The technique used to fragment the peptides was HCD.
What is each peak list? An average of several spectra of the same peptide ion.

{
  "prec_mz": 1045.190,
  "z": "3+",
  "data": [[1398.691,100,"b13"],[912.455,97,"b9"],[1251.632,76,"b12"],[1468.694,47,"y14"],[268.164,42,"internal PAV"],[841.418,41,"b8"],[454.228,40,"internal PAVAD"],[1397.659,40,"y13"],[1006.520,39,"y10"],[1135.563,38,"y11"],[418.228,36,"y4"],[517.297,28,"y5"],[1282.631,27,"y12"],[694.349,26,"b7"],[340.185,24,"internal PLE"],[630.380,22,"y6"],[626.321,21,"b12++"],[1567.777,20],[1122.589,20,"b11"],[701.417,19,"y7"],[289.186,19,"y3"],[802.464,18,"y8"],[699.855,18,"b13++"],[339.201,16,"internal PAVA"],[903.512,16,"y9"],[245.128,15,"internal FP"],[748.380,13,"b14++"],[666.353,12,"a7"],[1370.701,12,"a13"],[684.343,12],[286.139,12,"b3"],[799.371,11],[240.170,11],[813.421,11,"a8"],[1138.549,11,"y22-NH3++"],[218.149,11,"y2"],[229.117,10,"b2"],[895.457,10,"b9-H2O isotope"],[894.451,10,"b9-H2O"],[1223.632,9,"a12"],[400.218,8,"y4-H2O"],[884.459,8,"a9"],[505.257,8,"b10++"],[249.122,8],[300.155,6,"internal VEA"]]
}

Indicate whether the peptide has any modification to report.
The answer is no.

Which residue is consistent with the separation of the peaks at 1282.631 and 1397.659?
The difference is 115.028, which corresponds to aspartate (D), residue mass 115.027.

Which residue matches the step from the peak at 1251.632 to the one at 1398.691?
Difference 147.059, in line with phenylalanine (F) (residue mass 147.068).

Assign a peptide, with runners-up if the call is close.
  LDGASLHFAPLEFPAVADFECTTALVEAAK: 99%

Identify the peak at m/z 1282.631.
What appears at m/z 1282.631 is y12, namely the last 12 residues (FECTTALVEAAK), charge 1+.